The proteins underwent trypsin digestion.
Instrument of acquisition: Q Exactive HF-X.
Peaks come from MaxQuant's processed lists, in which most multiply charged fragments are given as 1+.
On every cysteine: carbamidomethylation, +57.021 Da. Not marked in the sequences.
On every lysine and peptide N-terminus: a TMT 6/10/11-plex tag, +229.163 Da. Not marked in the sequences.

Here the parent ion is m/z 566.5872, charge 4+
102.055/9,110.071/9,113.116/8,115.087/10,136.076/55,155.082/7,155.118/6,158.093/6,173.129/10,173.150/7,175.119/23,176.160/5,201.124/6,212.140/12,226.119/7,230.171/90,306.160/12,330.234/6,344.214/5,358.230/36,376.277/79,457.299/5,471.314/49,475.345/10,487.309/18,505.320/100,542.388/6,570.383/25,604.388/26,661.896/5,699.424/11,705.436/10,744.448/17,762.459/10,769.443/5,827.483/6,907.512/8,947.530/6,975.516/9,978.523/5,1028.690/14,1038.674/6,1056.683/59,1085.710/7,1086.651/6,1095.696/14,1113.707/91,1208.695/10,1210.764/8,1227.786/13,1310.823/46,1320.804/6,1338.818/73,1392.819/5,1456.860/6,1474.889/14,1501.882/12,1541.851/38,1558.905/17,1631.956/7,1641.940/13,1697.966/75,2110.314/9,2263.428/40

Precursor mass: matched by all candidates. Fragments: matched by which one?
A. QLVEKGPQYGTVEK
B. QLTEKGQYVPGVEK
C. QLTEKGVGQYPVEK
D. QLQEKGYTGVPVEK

A

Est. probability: 99%
Fragment matches: 376.277 -> y1 | 505.320 -> y2 | 604.388 -> y3 | 705.436 -> y4 | 762.459 -> y5 | 358.230 -> b1 | 471.314 -> b2 | 570.383 -> b3 | 699.424 -> b4 | 1056.683 -> b5 | 1113.707 -> b6 | 1210.764 -> b7 | 1338.818 -> b8 | 1501.882 -> b9 | 1558.905 -> b10 | 487.309 -> y2-H2O | 344.214 -> y4-H2O++ | 744.448 -> y5-H2O | 907.512 -> y6-H2O | 1038.674 -> b5-H2O | 1095.696 -> b6-H2O | 1320.804 -> b8-H2O | 1641.940 -> b11-H2O | 330.234 -> a1 | 542.388 -> a3 | 1028.690 -> a5 | 1085.710 -> a6 | 1310.823 -> a8 | 155.082 -> internal-GP | 173.129 -> internal-TV-CO | 201.124 -> internal-TV | 226.119 -> internal-PQ | 102.055 -> E immonium | 136.076 -> Y immonium | 230.171 -> cleaved tag